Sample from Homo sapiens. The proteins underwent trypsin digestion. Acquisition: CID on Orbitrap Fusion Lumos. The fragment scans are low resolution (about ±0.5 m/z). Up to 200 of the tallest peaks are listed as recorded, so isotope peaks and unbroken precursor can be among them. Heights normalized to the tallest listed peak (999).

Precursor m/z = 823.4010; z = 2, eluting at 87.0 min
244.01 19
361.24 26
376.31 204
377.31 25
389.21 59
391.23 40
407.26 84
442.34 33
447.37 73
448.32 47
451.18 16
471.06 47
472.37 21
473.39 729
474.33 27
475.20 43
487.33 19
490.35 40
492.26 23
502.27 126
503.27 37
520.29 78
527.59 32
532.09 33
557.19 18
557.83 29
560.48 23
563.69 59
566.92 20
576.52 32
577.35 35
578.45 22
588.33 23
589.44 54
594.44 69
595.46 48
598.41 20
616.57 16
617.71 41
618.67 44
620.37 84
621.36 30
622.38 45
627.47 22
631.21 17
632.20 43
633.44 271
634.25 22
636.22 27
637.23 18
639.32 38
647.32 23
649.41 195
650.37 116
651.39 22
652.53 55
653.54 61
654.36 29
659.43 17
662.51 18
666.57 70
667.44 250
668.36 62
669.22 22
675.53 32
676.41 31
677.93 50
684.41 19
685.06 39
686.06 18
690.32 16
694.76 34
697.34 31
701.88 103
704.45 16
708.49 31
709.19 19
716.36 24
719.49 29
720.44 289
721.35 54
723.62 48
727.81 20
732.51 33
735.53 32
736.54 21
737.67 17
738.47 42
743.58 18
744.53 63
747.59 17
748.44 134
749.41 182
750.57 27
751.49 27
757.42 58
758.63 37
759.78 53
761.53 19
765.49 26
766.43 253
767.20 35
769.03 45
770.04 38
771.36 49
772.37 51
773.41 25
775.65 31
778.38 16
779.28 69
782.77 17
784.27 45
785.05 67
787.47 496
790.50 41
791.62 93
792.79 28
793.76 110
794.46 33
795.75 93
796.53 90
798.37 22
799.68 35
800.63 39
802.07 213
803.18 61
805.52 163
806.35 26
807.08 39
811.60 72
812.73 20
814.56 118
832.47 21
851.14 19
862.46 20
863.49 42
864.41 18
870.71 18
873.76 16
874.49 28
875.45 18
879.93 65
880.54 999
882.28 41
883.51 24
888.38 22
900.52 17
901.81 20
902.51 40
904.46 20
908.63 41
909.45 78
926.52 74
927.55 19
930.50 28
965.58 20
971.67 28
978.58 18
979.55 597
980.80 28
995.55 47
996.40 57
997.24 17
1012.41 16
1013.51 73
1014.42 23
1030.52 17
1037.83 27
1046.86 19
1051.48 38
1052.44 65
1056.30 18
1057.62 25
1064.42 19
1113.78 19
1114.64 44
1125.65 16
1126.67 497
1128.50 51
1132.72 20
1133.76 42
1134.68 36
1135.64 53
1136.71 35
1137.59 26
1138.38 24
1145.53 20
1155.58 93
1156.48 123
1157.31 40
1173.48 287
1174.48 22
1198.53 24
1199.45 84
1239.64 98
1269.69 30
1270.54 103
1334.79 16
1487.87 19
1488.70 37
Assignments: y1 376.31, y1 iso1 377.31, b3-H2O 389.21, b3 407.26, y2 473.39, y2 iso1 474.33, a4 492.26, b4-H2O 502.27, b4 520.29, y8 2+ 620.37, y3 633.44, y3 iso1 634.25, b5-H2O 649.41, b5 667.44, b5 iso1 668.36, y9 2+ 701.88, y4 720.44, y4 iso1 721.35, b6-H2O 748.44, b6-NH3 749.41, b6-NH3 iso1 750.57, b6 766.43, prec-H2O 2+ 814.56, y5-NH3 863.49, y5-NH3 iso1 864.41, y5 880.54, b7-NH3 909.45, b7 926.52, b7 iso1 927.55, y6 979.55, b8-H2O 995.55, b8 1013.51, b8 iso1 1014.42, y7 1126.67, b9-H2O 1155.58, b9-NH3 1156.48, b9-NH3 iso1 1157.31, b9 1173.48, b9 iso1 1174.48, y8 1239.64, b10 1270.54
Sequence: ENYLFVC[+57.0215]SC[+57.0215]PK[+229.1629] 99%
PTMs: carbamidomethylation on C7, carbamidomethylation on C9 and a TMT 6/10/11-plex tag on K11 | Formula: C70[13C]4H113N16[15N]O21S2 | Monoisotopic mass: 1644.7843 Da | Error: +1.9 ppm | Intensity explained: 51% | Protein: Protein-lysine N-trimethyltransferase SMYD5 (SMYD5, Q6GMV2) | Residues: 370-380 | Organism: Homo sapiens | Neutral mass: 1644.787 Da